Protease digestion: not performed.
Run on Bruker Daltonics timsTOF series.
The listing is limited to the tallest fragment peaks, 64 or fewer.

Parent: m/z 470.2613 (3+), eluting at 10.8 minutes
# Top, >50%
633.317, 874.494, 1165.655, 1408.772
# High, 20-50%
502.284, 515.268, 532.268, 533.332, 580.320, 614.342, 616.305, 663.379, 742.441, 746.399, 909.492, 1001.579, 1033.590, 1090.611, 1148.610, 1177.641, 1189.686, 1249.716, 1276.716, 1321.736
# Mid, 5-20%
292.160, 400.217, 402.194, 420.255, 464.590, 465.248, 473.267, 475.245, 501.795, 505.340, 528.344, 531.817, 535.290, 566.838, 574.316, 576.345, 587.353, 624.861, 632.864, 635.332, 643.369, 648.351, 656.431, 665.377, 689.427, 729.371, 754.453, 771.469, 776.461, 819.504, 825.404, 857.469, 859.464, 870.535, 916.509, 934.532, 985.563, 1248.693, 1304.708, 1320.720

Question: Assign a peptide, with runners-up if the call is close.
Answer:
1. SGVYKKLTGKDVN (very strong, 99%)

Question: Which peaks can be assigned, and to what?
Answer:
mz,ion
475.245,y4
532.268,y5
633.317,y6
746.399,y7
874.494,y8
501.795,y9^2
1165.655,y10
632.864,y11^2
1321.736,y12
535.290,b5
663.379,b6
776.461,b7
934.532,b9
531.817,b10^2
1177.641,b11
1276.716,b12
729.371,y7-NH3
857.469,y8-NH3
985.563,y9-NH3
1148.610,y10-NH3
574.316,y10-H2O^2
1304.708,y12-NH3
916.509,b9-H2O
580.320,b11-H2O^2
464.590,p-NH3^3
1408.772,p
292.160,internal YK
400.217,internal GKDV
402.194,internal TGKD
420.255,internal YKK

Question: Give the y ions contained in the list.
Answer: y4, y5, y6, y7, y8, y9, y10, y11 and y12.

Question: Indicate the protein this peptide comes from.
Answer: Small ribosomal subunit protein eS7 (RPS7, P62081), residues 174 to 186.